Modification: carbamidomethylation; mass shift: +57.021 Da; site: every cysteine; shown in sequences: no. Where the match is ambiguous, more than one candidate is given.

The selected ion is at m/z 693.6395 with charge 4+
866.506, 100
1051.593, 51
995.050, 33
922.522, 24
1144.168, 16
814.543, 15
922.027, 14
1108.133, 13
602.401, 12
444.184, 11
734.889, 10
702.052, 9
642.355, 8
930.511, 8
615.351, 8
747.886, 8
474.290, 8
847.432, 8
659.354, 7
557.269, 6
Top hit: LGEWALLEQPYIKDDSVLVKDLVK
ID confidence: highly likely, 90%
Mods: none
Calculated monoisotopic mass: 2770.5157 Da
Precursor mass error: +4.8 ppm
Bond coverage: 7 of 23
Measured neutral mass: 2770.529 Da
Residues the ladder does not order: L1-A5, P10-V17, L18-K20, D21-K24
Fragment matches: 866.51 y15(2+); 1051.59 y18(2+); 995.05 y17(2+); 922.52 y16-NH3(2+) 13C; 814.54 y7; 922.03 y16-NH3(2+); 1108.13 y19(2+); 444.18 GEWA internal; 930.51 y16(2+); 474.29 y4; 557.27 b5

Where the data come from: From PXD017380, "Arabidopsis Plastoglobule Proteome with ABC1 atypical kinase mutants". organism=Arabidopsis thaliana. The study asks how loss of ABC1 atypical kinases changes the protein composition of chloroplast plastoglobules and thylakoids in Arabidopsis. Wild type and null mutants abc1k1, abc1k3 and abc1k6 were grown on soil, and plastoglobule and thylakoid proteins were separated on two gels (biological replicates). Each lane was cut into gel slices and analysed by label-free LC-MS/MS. Sample details: strain: Col-0; time: 2.5 weeks growth; medium: soil, 16 hour photoperiod. enzyme=trypsin. Acquisition instrument: Q Exactive.